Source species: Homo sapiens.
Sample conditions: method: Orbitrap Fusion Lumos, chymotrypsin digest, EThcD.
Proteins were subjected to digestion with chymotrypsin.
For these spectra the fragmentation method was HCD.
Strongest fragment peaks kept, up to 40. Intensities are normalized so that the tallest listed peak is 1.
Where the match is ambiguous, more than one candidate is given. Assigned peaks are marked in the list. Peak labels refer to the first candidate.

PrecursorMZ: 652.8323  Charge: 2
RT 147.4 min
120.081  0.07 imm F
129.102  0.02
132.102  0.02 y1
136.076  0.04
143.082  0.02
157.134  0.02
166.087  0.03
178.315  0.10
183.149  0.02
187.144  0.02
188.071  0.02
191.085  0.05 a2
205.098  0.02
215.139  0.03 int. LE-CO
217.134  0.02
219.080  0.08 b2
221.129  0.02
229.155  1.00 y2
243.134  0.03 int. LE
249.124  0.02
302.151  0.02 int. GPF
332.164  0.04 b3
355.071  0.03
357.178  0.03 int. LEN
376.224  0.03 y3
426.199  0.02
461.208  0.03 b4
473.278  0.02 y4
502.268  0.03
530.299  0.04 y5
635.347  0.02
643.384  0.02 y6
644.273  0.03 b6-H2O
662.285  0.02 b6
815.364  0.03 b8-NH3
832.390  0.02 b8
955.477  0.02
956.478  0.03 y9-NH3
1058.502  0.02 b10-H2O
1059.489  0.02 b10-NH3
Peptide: SMLENSLGPFPL
Chance of being right: 99%
Elemental formula: C59H93N13O18S
Monoisotopic mass: 1303.6482 Da
Mass error: +1.4 ppm
Share of listed intensity explained: 77%
From protein: Desmocollin-2 (DSC2, Q02487)